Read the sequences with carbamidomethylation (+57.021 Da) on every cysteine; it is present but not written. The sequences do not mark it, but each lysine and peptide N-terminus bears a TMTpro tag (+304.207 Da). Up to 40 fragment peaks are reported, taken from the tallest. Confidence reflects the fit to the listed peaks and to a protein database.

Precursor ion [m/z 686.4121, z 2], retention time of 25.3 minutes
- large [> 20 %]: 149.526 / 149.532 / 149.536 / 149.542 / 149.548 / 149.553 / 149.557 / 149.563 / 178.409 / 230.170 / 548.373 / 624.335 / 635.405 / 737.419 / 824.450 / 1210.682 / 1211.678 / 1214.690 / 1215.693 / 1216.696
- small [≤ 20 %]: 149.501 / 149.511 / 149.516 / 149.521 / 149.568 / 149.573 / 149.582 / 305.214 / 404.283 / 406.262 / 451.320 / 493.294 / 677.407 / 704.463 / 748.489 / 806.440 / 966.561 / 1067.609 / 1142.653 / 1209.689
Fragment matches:
451.320	y1 +K
548.373	y2 +P
635.405	y3 +S
748.489	y4 +L
966.561	y6 +SM
406.262	b1 +T
493.294	b2 +S
624.335	b3 +M
737.419	b4 +L
824.450	b5 +S
806.440	b5-H2O
677.407	precursor-H2O++
305.214	tag ion
Top hit: TSMLSPK
Confidence: 0.99
Not ruled out: none
Mods: only the fixed ones
Formula: C48[13C]14H108N10[15N]4O17S
Calculated monoisotopic mass: 1370.8089 Da
Precursor error: +0.6 ppm
Matched intensity: 35%
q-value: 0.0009
From protein: Vacuolar protein sorting-associated protein 35 (VPS35, Q96QK1)
Residues: 55-61
Protein's organism: Homo sapiens
Order not shown by the fragments: none

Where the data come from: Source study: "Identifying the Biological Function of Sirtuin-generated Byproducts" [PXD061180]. The origin of the sample is Homo sapiens. Recorded for this sample: strain: HCT116; material: cell lysate; extract: soluble fraction after 48-58 °C heat gradient; multiplexed treatments: water control, O-acetyl-ADP-ribose, ADP-ribose, nicotinamide, NAD, AMP (1 mM each). The protein sample was treated with trypsin for digestion. How were the spectra acquired? On Orbitrap Fusion Lumos, using HCD.